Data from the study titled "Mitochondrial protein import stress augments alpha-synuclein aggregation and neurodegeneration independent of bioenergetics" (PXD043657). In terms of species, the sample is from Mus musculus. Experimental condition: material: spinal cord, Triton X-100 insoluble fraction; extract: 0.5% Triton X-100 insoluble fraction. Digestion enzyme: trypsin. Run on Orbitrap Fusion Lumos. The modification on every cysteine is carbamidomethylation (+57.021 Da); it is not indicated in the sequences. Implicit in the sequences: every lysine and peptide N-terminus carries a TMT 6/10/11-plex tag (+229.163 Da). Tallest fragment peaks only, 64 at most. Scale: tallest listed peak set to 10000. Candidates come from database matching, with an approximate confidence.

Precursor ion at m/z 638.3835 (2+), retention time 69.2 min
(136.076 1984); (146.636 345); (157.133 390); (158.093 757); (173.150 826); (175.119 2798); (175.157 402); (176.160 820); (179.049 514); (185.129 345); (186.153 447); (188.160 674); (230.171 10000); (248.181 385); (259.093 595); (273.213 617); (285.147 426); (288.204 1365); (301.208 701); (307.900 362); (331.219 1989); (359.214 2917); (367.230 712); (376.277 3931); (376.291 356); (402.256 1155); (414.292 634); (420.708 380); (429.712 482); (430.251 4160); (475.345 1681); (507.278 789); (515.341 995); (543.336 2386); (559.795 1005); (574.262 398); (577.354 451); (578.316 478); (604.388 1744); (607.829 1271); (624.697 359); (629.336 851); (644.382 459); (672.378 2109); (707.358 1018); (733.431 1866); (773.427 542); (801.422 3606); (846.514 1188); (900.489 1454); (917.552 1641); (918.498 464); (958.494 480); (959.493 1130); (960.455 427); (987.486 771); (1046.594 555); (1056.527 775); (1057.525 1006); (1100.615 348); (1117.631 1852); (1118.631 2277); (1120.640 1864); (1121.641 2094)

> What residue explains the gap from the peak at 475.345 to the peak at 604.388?
The interval measures 129.043 and matches glutamate (E), residue mass 129.043.

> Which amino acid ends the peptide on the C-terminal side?
K, lysine.

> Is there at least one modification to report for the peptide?
No, nothing to report.

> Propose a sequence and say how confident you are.
EAIEEVK [0.99]

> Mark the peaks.
230.171 tag ion, 430.251 b2, 376.277 y1, 801.422 b5, 359.214 b1, 543.336 b3, 672.378 b4, 331.219 a1, 733.431 y4, 604.388 y3, 475.345 y2, 917.552 y6, 900.489 b6, 846.514 y5, 402.256 a2, 515.341 a3, 259.093 EE internal, 773.427 a5, 644.382 a4, 157.133 AI-CO internal, 185.129 AI internal

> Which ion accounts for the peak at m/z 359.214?
m/z 359.214, ion b1, the first residue (E), charge 1+.

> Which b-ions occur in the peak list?
b1, b2, b3, b4, b5 and b6.